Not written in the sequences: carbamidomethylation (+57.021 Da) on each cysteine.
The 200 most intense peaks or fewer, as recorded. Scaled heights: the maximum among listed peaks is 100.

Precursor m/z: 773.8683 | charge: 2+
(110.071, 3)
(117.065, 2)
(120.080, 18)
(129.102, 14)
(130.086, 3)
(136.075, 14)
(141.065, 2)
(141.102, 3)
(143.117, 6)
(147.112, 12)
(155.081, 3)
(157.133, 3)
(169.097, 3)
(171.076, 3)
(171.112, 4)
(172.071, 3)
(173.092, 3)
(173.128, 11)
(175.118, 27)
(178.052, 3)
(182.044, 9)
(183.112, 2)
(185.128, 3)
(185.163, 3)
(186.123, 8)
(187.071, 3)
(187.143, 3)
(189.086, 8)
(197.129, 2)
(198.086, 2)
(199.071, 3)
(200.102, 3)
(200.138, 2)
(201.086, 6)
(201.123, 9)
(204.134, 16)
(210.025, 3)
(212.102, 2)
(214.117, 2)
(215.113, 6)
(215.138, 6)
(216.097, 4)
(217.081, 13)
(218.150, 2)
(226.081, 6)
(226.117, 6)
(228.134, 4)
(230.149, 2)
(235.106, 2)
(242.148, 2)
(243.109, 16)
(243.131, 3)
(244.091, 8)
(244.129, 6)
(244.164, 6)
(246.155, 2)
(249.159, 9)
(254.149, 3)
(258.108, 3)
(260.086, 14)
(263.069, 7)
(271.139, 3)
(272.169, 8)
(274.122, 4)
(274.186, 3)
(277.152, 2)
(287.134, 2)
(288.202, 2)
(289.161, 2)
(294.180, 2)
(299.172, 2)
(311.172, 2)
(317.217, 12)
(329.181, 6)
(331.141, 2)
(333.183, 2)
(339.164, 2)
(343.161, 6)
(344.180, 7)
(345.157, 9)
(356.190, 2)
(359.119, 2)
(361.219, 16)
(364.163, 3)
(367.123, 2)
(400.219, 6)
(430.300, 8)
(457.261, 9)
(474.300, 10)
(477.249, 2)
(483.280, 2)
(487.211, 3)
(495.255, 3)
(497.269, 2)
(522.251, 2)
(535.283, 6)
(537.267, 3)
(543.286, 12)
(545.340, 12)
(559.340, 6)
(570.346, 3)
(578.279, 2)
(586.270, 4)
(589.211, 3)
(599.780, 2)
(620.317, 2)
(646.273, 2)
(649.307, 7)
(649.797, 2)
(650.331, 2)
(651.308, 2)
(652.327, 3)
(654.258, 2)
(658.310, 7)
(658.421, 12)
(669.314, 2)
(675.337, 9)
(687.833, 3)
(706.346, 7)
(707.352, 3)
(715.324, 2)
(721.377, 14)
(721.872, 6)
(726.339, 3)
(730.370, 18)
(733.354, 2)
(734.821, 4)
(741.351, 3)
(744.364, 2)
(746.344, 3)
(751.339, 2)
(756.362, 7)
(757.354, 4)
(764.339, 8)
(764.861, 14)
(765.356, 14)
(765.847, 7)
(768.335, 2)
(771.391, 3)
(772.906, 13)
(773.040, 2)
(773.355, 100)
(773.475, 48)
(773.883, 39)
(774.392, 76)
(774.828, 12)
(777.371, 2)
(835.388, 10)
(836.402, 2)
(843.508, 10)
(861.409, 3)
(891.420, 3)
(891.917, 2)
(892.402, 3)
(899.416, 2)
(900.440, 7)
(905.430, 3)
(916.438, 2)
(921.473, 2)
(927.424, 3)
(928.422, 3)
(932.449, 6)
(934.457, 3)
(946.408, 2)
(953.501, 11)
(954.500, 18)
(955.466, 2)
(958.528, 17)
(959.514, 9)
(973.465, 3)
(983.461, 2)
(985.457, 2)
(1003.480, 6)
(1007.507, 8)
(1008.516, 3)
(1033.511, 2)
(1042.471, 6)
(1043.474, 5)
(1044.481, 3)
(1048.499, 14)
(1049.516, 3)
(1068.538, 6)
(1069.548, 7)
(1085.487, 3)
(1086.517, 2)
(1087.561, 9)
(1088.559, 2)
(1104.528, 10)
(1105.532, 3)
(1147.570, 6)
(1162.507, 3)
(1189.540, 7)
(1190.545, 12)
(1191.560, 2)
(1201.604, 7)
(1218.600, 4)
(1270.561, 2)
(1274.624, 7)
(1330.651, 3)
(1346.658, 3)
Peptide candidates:
#1 SEENEDGQLALSVR, probability 99%
Modified residues: none
Intensity explained: 15%
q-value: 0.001
Termini: one end was not made by the enzyme
Fragment annotation: 175.118 [y(1)+], 958.528 [y(9)+], 361.219 [y(3)+], 765.356 [precursor-NH3++], 764.861 [precursor-H2O++], 217.081 [b(2)+], 658.421 [y(6)+], 545.340 [y(5)+], 843.508 [y(8)+], 474.300 [y(4)+], 1087.561 [y(10)+], 189.086 [a(2)+], 1069.548 [y(10)-H2O+], 1201.604 [y(11)+], 535.283 [y(10)-H2O++], 274.186 [y(2)+], 1330.651 [y(12)+], 199.071 [b(2)-H2O+], 589.211 [b(5)+], 299.172 [int(GQL)], 1088.559 [y(10)+ 13C], 359.119 [int(NED)]

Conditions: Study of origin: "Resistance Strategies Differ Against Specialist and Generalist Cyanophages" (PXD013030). Sample conditions: organism: Synechococcus; treatment: cyanophage infection. The digestion used trypsin. Acquisition: HCD on Q Exactive.